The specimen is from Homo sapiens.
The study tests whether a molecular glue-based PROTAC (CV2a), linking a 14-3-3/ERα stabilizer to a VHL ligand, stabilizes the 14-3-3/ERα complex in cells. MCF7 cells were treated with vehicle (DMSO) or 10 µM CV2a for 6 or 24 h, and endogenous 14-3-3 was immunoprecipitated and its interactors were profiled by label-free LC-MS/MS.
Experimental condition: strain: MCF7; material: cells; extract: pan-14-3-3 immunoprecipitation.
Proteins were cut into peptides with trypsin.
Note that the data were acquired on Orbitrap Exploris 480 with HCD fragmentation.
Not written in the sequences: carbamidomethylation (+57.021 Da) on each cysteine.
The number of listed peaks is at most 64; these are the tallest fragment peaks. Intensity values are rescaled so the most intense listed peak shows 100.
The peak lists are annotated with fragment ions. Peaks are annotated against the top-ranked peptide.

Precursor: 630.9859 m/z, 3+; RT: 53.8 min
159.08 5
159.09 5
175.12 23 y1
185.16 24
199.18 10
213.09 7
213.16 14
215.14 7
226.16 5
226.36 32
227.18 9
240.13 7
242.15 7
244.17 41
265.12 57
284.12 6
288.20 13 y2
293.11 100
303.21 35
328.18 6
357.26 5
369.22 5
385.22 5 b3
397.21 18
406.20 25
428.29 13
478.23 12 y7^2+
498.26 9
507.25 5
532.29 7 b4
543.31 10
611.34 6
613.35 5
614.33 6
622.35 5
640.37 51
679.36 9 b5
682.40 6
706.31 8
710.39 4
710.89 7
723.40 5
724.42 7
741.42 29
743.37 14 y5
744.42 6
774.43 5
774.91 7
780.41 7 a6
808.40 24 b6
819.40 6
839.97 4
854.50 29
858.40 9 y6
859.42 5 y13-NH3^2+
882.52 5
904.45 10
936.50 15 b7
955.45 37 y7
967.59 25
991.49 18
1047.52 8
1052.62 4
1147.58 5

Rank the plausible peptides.
RLDFFEKPDYEYLR
Reliability: 0.99